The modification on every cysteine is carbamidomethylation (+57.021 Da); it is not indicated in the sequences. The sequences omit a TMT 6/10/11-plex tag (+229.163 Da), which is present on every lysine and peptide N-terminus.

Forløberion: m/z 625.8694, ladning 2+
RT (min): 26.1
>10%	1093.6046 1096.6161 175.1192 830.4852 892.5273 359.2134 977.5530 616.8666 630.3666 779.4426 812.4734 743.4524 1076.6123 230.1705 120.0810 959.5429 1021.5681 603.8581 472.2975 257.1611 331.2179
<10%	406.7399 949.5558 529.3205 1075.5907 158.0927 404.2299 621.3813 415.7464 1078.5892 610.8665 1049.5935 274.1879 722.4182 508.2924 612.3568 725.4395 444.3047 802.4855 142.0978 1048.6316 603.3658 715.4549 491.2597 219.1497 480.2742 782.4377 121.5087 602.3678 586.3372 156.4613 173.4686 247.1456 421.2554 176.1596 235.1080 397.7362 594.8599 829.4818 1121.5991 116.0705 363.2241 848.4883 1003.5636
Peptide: ELGTLSFVR - 99%
Molecular formula: C54[13C]4H96N13[15N]O16 | Mass error: +0.7 ppm | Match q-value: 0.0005 | Protein match: Carboxypeptidase (CHLRE_06g279400v5, A8J1Y2) | Location: 419-427 | Residues the ladder does not order: none
Peak identities: immonium F at 120.0810; y1-17 at 158.0927; y1 at 175.1192; internal FV-28 at 219.1497; cleaved tag at 230.1705; internal SF at 235.1080; internal FV at 247.1456; y2-17 at 257.1611; y2 at 274.1879; a1 at 331.2179; b1 at 359.2134; y3-17 at 404.2299; y3 at 421.2554; a2 at 444.3047; b2 at 472.2975; y4-17 at 491.2597; y4 at 508.2924; b3 at 529.3205; a4 at 602.3678; y5-18 at 603.3658; b4-18 at 612.3568; parent-18^2 at 616.8666; b4 at 630.3666; a5 at 715.4549; y6 at 722.4182; b5-18 at 725.4395; b5 at 743.4524; y7 at 779.4426; a6 at 802.4855; b6-18 at 812.4734; b6 at 830.4852; y8 at 892.5273; a7 at 949.5558; b7-18 at 959.5429; b7 at 977.5530; a8 at 1048.6316; b8 at 1076.6123

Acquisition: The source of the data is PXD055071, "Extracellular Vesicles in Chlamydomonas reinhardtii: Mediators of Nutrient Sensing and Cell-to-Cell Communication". Sample from Chlamydomonas reinhardtii. Sample details: material: extracellular vesicles from culture medium. Digestion protease: trypsin. Instrument used: Orbitrap Fusion. Fragmentation used: HCD.